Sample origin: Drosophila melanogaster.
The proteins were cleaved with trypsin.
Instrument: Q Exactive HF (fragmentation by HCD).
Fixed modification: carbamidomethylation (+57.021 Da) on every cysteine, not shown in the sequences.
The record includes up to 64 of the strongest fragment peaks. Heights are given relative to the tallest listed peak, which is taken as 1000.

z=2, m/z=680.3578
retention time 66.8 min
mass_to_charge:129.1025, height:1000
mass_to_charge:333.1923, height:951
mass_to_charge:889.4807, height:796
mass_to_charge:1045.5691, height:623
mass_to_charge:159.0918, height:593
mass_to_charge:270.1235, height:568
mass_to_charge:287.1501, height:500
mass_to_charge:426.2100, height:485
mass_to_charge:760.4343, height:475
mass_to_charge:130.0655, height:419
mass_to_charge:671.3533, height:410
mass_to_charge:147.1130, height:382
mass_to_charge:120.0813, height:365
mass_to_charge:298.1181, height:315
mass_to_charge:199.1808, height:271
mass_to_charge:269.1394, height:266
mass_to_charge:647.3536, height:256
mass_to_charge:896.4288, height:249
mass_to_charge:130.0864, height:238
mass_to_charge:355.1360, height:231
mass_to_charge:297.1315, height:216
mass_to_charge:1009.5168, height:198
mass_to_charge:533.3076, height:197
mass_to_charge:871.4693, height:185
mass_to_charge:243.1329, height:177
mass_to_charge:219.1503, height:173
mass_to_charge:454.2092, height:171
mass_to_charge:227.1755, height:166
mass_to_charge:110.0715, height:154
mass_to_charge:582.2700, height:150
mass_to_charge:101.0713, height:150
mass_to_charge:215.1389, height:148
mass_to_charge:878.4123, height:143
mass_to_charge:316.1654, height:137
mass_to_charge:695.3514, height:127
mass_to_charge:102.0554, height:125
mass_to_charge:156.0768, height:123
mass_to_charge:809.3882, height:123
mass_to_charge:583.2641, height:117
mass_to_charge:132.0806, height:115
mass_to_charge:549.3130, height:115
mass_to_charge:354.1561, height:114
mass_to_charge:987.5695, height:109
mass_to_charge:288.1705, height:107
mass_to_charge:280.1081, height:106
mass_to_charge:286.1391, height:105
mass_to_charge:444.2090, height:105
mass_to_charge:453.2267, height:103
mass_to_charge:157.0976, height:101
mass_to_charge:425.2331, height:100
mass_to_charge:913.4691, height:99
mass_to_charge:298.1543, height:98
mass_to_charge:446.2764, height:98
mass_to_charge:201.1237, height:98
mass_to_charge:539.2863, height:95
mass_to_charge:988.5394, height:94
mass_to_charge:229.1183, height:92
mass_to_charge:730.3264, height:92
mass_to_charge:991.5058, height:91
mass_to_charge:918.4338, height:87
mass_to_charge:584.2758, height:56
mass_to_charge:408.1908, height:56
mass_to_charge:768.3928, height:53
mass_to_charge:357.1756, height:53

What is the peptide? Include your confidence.
QWGVELNSIWK
Confidence: 0.99
Lower-ranked matches: nothing close

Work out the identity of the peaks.
y1-H2O = 129.10; y2 = 333.19; y7 = 889.48; y9 = 1045.57; immonium W = 159.09; a2 = 287.15; y6 = 760.43; prec-H2O(2+) = 671.35; y1 = 147.11; b2-NH3 = 298.12; y5 = 647.35; b8-H2O = 896.43; y1-NH3 = 130.09; b3-NH3 = 355.14; b2-H2O = 297.13; b9-H2O = 1009.52; y4 = 533.31; y7-H2O = 871.47; EL internal = 243.13; b4-NH3 = 454.21; b5-H2O = 582.27; a1 = 101.07; EL-CO internal = 215.14; y2-NH3 = 316.17; b6-H2O = 695.35; immonium E = 102.06; b7-H2O = 809.39; b3-H2O = 354.16; GVE internal = 286.14; ELNS internal = 444.21; b4-H2O = 453.23; GV internal = 157.10; y3 = 446.28; SI internal = 201.12; y8 = 988.54; VE internal = 229.12; ELN internal = 357.18

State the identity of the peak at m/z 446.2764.
m/z 446.2764: y3, the last 3 residues (IWK), charge 1+.